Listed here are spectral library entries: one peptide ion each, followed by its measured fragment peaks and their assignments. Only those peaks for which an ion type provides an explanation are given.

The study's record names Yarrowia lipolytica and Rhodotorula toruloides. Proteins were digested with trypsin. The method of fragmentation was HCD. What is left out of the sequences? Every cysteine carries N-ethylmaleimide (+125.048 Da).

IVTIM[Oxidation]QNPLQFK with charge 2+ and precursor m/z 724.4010
120.080(36) Imm-F
129.102(21) y1-H2O
147.113(21) y1
173.127(95) int. VT-CO
185.164(73) a2
201.122(48) int. VT
213.159(55) b2
294.181(44) y2
296.193(53) b3-H2O
314.203(30) b3
511.259(62) y8++
632.374(57) y5
746.423(33) y6
874.470(43) y7
1021.513(100) y8
1134.584(32) y9
1235.637(90) y10
Certainty: high

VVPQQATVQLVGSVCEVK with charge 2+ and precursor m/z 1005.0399
226.117(16) int. PQ
246.179(4) y2
354.177(14) int. PQQ
425.213(10) int. PQQA
603.284(5) y4
789.389(7) y6
846.403(21) y7
896.963(8) y16-H2O++
897.459(12) y16-NH3++
905.971(100) y16++
945.466(13) y8
1058.556(10) y9
1168.609(5) y10-H2O
1186.613(22) y10
1285.678(11) y11
1386.731(14) y12
1457.761(11) y13
1585.826(11) y14
1810.920(4) y16
Certainty: high

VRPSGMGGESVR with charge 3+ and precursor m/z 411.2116
175.118(100) y1
361.219(36) y3
490.259(23) y4
497.283(72) b5
547.285(27) y5
600.330(20) a6
604.306(95) y6
628.320(20) b6
742.369(13) b8
Certainty: high